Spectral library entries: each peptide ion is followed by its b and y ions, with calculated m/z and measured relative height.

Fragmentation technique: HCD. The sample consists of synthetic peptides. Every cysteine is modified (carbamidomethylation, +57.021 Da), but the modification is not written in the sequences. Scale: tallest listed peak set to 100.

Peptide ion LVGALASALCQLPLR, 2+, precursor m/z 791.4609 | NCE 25
175.119	6.7 = y1
213.160	12.9 = b2
270.181	14.1 = b3
288.203	1.9 = y2
341.218	34.8 = b4
385.256	77.5 = y3
450.260	0.4 = y7(2+)
454.302	23.6 = b5
498.340	19.4 = y4
525.340	24.1 = b6
529.295	1.6 = y9(2+)
564.813	2.9 = y10(2+)
612.372	9.5 = b7
621.355	5.5 = y11(2+)
626.398	14.9 = y5
656.874	2.1 = y12(2+)
683.409	14.5 = b8
685.385	9.8 = y13(2+)
734.919	4.0 = y14(2+)
786.429	54.7 = y6
796.493	9.6 = b9
899.513	52.3 = y7
956.523	3.4 = b10
970.550	42.0 = y8
1057.582	100.0 = y9
1084.582	8.6 = b11
1128.619	95.7 = y10
1197.666	18.6 = b12
1241.703	38.2 = y11
1312.741	4.0 = y12
1369.762	27.8 = y13
1407.803	1.4 = b14

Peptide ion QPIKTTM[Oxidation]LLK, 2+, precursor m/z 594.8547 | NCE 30
147.113	100.0 = y1
260.197	49.1 = y2
373.281	20.9 = y3
425.757	19.9 = y7(2+)
482.299	9.0 = y8(2+)
530.825	35.4 = y9(2+)
621.364	21.9 = y5
722.412	34.6 = y6
850.507	27.0 = y7
963.591	30.3 = y8

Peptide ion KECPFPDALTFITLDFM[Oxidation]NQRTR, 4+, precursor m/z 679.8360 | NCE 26
175.119	6.2 = y1
331.652	2.4 = b5(2+)
418.175	5.8 = b3
437.692	4.8 = b7(2+)
473.210	11.6 = b8(2+)
484.740	12.0 = y7(2+)
515.228	5.2 = b4
529.752	6.9 = b9(2+)
542.254	13.5 = y8(2+)
580.276	17.1 = b10(2+)
591.310	2.4 = y14(3+)
598.796	26.0 = y9(2+)
649.320	100.0 = y10(2+)
653.810	4.7 = b11(2+)
662.297	22.4 = b5
674.369	9.1 = y5
685.682	11.3 = y17(3+)
705.862	88.2 = y11(2+)
710.352	4.1 = b12(2+)
760.876	4.3 = b13(2+)
779.396	86.4 = y12(2+)
821.405	6.2 = y6
829.920	94.3 = y13(2+)
874.376	11.4 = b7
886.462	11.0 = y14(2+)
921.980	5.4 = y15(2+)
945.413	33.0 = b8
979.494	5.3 = y16(2+)
1028.020	9.4 = y17(2+)
1058.498	13.0 = b9
1159.545	5.5 = b10
1306.614	3.8 = b11

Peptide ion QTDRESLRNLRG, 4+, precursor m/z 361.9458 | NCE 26
230.114	1.0 = b2
230.137	0.7 = y4(2+)
232.140	2.6 = y2
308.188	6.5 = y5(2+)
345.224	4.4 = y3
364.730	33.7 = y6(2+)
367.548	69.5 = y9(3+)
405.890	90.9 = y10(3+)
408.246	59.5 = y7(2+)
415.704	1.1 = b7(2+)
439.573	100.0 = y11(3+)
459.267	12.8 = y4
472.767	30.4 = y8(2+)
493.754	1.0 = b8(2+)
607.318	1.6 = b10(2+)

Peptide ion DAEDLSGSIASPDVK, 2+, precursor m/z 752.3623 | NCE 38
147.113	21.4 = y1
187.071	67.7 = b2
246.181	62.3 = y2
316.114	40.3 = b3
361.208	10.0 = y3
431.141	37.9 = b4
458.261	100.0 = y4
544.225	5.3 = b5
545.293	37.9 = y5
616.330	28.1 = y6
631.257	1.6 = b6
729.414	8.0 = y7
775.310	0.8 = b8
816.446	5.9 = y8
873.468	19.2 = y9
960.500	27.0 = y10
1073.584	3.3 = y11
1188.611	4.2 = y12

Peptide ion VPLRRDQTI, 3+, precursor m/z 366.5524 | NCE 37
132.102	35.7 = y1
233.150	17.7 = y2
311.711	3.9 = b5(2+)
361.208	27.0 = y3
369.224	30.4 = b6(2+)
394.722	20.8 = y6(2+)
433.254	6.8 = b7(2+)
451.264	12.4 = y7(2+)
499.791	100.0 = y8(2+)
632.336	9.4 = y5
901.521	2.9 = y7

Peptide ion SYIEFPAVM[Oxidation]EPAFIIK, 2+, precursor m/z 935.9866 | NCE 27
147.113	6.5 = y1
251.103	21.7 = b2
260.197	4.3 = y2
364.187	18.5 = b3
493.229	30.8 = b4
616.341	46.8 = y11(2+)
640.298	7.0 = b5
688.439	10.1 = y6
689.876	22.6 = y12(2+)
907.456	6.0 = b8
964.517	15.6 = y8
1063.586	6.9 = y9
1134.623	9.3 = y10
1231.676	100.0 = y11
1378.744	10.9 = y12
1507.786	8.2 = y13